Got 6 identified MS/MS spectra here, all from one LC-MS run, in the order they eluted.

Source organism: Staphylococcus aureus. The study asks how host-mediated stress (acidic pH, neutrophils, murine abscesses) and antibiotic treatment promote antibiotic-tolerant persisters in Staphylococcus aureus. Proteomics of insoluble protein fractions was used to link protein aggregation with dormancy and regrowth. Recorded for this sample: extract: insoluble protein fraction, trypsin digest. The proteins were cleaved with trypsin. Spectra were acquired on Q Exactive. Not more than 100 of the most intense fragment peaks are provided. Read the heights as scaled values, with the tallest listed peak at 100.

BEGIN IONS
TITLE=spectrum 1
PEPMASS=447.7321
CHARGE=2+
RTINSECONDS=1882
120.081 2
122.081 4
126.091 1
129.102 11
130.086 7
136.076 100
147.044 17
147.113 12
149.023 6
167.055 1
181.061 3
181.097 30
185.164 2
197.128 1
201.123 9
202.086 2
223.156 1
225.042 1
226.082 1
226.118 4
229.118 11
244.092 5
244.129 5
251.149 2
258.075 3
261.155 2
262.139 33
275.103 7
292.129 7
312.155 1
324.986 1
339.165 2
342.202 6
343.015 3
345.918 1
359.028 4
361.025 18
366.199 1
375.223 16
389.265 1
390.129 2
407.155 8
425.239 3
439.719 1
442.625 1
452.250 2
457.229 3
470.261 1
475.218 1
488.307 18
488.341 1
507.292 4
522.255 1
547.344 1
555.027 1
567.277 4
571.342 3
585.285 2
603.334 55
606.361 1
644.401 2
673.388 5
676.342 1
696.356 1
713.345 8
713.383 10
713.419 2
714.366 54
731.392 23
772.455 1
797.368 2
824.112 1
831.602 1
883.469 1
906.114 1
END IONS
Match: YQDLLDK (confidence 99%)
Precursor mass error: +0.2 ppm
Matched intensity: 70%
Bonds covered: 6 of 6
Observed mass: 893.450 Da
Fragment matches: 136.076 = imm(Y), 603.334 = y5, 714.366 = y6-NH3, 262.139 = y2, 731.392 = y6, 488.307 = y4, 375.223 = y3, 147.113 = y1, 229.118 = internal-DL, 129.102 = y1-H2O, 713.383 = y6-H2O, 201.123 = internal-DL-CO, 407.155 = b3, 130.086 = y1-NH3, 292.129 = b2, 275.103 = b2-NH3, 342.202 = internal-DLL, 244.092 = internal-QD, 244.129 = y2-H2O, 457.229 = internal-DLLD, 390.129 = b3-NH3, 366.199 = y6^2, 470.261 = internal-QDLL

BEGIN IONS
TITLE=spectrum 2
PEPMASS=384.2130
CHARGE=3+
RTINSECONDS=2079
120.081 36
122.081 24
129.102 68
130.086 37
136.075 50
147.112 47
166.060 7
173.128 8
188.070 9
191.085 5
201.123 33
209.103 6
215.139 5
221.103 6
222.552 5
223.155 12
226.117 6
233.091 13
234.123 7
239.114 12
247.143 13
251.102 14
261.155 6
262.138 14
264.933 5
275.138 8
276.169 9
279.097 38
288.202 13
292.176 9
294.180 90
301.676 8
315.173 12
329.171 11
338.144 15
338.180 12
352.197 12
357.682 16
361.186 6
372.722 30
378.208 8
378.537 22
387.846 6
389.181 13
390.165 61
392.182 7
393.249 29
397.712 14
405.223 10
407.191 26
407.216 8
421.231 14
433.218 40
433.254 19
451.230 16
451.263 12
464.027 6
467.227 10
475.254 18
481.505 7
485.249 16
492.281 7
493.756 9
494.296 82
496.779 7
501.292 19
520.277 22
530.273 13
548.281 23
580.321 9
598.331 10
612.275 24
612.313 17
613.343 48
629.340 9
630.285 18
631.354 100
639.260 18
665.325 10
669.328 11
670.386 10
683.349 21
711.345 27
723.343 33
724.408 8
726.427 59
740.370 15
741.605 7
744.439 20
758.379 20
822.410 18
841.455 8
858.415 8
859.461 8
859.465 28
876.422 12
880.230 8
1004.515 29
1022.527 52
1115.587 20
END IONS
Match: KYDIHTVFK (confidence 99%)
Precursor mass error: -0.9 ppm
Matched intensity: 64%
Bonds covered: 8 of 8
Observed mass: 1149.617 Da
Fragment matches: 631.354 = y5, 294.180 = y2, 494.296 = y4, 129.102 = y1-H2O, 390.165 = b3-NH3, 726.427 = y6-H2O, 1022.527 = y8, 136.075 = imm(Y), 613.343 = y5-H2O, 147.112 = y1, 279.097 = internal-YD, 130.086 = y1-NH3, 120.081 = imm(F), 201.123 = internal-TV, 372.722 = y6^2, 393.249 = y3, 1004.515 = b8, 859.465 = y7, 407.191 = b3, 520.277 = b4, 378.537 = p-NH3^3, 744.439 = y6, 758.379 = b6, 485.249 = internal-HTVF, 740.370 = b6-H2O, 251.102 = internal-YD-CO, 421.231 = y7-H2O^2, 247.143 = internal-VF, 389.181 = b3-H2O, 451.263 = internal-IHTV, 338.180 = internal-HTV, 239.114 = internal-HT, 352.197 = internal-IHT, 329.171 = b5^2, 467.227 = internal-DIHT, 276.169 = y2-H2O, 493.756 = b8-H2O^2, 841.455 = y7-H2O, 173.128 = internal-TV-CO, 275.138 = b2-NH3, 378.208 = p-H2O^3, 492.281 = a4, 392.182 = internal-YDI, 221.103 = internal-HT-H2O

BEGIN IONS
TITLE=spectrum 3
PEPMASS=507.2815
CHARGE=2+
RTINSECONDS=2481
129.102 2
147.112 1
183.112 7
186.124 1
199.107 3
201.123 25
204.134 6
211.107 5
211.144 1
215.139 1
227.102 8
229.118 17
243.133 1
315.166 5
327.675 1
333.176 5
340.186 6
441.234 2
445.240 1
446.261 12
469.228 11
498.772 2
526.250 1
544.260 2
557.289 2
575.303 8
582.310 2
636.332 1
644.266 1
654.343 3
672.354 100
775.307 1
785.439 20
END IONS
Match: EVLPELEGK (confidence 99%)
Precursor mass error: +4.3 ppm
Matched intensity: 93%
Bonds covered: 7 of 8
Protein match: Glyceraldehyde-3-phosphate dehydrogenase 2 (gapA2, P64180)
Observed mass: 1012.548 Da
Fragment matches: 672.354 = y6, 201.123 = a2, 785.439 = y7, 229.118 = b2, 446.261 = y4, 469.228 = internal-PELE, 575.303 = y5, 227.102 = internal-PE, 204.134 = y2, 340.186 = internal-LPE, 315.166 = y3-H2O, 211.107 = b2-H2O, 333.176 = y3, 199.107 = internal-PE-CO, 654.343 = y6-H2O, 557.289 = y5-H2O, 129.102 = y1-H2O, 327.675 = y6-H2O^2, 147.112 = y1, 526.250 = internal-PELEG, 243.133 = internal-EL, 215.139 = internal-EL-CO, 186.124 = y2-H2O, 211.144 = internal-LP

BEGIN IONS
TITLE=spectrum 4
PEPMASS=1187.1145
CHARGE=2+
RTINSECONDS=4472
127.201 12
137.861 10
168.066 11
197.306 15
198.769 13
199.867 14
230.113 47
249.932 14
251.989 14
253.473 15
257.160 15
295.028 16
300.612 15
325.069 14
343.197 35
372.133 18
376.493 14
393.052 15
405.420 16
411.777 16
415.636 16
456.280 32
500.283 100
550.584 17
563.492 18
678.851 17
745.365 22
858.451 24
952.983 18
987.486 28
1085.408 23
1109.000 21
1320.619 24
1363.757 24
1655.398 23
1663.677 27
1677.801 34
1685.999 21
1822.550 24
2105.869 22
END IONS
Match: TQILVAAGADLFGEEINMPQQK (confidence 90%)
Precursor mass error: +4.1 ppm
Matched intensity: 37%
Bonds covered: 8 of 21
Protein match: Pyruvate carboxylase (pycA, A0A0H3JRU9)
Observed mass: 2372.214 Da
Fragment matches: 500.283 = y4, 230.113 = b2, 343.197 = b3, 456.280 = b4, 987.486 = y8, 1320.619 = y11, 858.451 = y7, 745.365 = y6, 257.160 = y2-H2O

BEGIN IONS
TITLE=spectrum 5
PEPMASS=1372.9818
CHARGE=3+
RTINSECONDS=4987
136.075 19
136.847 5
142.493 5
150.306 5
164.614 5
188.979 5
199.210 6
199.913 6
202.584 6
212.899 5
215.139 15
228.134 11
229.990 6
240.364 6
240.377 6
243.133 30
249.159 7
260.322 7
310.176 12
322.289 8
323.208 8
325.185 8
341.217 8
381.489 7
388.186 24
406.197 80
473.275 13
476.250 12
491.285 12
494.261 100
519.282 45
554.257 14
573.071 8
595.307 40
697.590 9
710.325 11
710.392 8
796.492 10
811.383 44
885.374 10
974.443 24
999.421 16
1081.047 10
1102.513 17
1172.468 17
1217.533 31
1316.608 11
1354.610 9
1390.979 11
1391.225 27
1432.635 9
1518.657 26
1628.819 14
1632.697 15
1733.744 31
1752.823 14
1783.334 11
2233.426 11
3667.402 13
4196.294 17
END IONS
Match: EIYIPLNNDAMENGDLGAINLLTNSDVDQYTDTPSYK (confidence 90%)
Precursor mass error: +1.9 ppm
Matched intensity: 65%
Bonds covered: 15 of 36
Protein match: Putative formate dehydrogenase SAV2309 (SAV2309, Q931G2)
Observed mass: 4115.924 Da
Fragment matches: 494.261 = y4, 406.197 = b3, 519.282 = b4, 811.383 = y7, 595.307 = y5, 1217.533 = y10, 1733.744 = y15, 243.133 = b2, 1518.657 = y13, 974.443 = y8, 388.186 = b3-H2O, 136.075 = imm(Y), 1102.513 = y9, 1632.697 = y14, 215.139 = a2, 554.257 = internal-PLNND, 476.250 = y4-H2O, 310.176 = y2, 491.285 = a4, 228.134 = internal-LN, 1316.608 = y11, 710.325 = y6, 325.185 = internal-PLN, 341.217 = internal-INL

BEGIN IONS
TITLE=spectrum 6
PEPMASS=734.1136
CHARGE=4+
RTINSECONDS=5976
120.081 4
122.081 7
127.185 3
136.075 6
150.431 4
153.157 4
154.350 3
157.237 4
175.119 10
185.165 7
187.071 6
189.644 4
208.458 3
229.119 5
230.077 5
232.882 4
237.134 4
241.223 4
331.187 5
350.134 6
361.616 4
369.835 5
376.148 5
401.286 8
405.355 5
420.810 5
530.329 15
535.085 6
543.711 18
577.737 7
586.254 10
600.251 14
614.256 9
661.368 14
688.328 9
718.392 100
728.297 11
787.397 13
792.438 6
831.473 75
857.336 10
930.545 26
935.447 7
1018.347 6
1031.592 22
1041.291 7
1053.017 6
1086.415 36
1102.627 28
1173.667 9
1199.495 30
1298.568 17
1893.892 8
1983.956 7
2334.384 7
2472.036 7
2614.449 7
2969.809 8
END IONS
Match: VHDDFNENDLVLGEYAATVIGMEILR (confidence 99%)
Precursor mass error: -0.8 ppm
Matched intensity: 72%
Bonds covered: 17 of 25
Protein match: Global transcriptional regulator CodY (codY, P63843)
Observed mass: 2932.425 Da
Fragment matches: 718.392 = y6, 831.473 = y7, 1086.415 = b9, 1199.495 = b10, 1102.627 = y10, 930.545 = y8, 1031.592 = y9, 543.711 = b9^2, 1298.568 = b11, 530.329 = y4, 661.368 = y5, 600.251 = b10^2, 728.297 = b6, 857.336 = b7, 175.119 = y1, 1173.667 = y11, 614.256 = b5, 401.286 = y3, 187.071 = internal-GE, 350.134 = internal-GEY, 136.075 = imm(Y), 331.187 = y5^2, 230.077 = internal-ND, 229.119 = internal-DL, 120.081 = imm(F), 237.134 = b2